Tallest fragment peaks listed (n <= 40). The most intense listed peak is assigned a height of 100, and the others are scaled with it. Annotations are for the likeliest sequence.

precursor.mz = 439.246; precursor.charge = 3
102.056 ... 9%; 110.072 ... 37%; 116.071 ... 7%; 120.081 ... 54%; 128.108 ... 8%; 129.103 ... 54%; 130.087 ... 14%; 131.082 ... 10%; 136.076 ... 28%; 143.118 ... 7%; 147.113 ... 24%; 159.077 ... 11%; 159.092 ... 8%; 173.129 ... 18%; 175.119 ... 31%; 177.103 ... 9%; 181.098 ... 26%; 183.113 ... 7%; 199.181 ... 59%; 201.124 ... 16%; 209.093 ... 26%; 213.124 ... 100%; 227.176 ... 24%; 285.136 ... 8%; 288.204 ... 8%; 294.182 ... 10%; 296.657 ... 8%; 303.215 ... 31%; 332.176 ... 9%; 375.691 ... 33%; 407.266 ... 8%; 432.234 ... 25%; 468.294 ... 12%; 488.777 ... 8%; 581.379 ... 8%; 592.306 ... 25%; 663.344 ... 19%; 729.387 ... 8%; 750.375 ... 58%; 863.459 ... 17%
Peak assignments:
102.056  a1+
175.119  y1+
209.093  b2-H2O+
296.657  y5++
303.215  y2+
332.176  y6++
375.691  y7++
432.234  y8++
488.777  y9++
592.306  y5+
663.344  y6+
750.375  y7+
863.459  y8+
Likeliest peptide: EPIIISASSDKR, probability 99%
Modified residues: none; Calculated mass: 1314.7143 Da; Protein match: U5 small nuclear ribonucleoprotein 40 kDa protein (SNRNP40, Q96DI7); Position in protein: 339-350; Neutral mass: 1314.716 Da; Order not shown by the fragments: E1-I3, S8-D10

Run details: Sample organism: Homo sapiens. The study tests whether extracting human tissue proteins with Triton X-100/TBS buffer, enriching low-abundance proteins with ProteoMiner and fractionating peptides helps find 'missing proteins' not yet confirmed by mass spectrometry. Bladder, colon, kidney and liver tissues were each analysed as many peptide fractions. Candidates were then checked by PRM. Recorded for this sample: material: bladder tissue; method: LC-MS/MS, Q Exactive HF. Fragmentation technique: HCD.